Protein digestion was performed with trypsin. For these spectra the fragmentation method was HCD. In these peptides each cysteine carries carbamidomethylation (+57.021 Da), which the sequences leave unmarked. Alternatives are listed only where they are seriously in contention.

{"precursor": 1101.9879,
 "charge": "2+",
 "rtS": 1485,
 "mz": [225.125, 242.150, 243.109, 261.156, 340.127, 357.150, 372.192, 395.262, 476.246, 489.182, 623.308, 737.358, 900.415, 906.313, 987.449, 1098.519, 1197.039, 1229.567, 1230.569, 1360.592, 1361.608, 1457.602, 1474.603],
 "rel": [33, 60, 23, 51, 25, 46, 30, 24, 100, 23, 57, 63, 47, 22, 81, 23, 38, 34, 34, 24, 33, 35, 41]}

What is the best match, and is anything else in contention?
IQNNQMNMNQSYNFSQNK
Conf.: 0.99

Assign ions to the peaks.
225.125,b2-17
242.150,b2
243.109,QN internal
261.156,y2
357.150,QNN internal
372.192,y3-17
476.246,y4
623.308,y5
737.358,y6
900.415,y7
987.449,y8
1229.567,y10
1230.569,y10+i
1360.592,y11
1457.602,y12-17

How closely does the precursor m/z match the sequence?
The error is +1.4 ppm, given a calculated m/z of 1101.9864.

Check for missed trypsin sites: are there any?
None present.

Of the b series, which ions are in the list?
b2.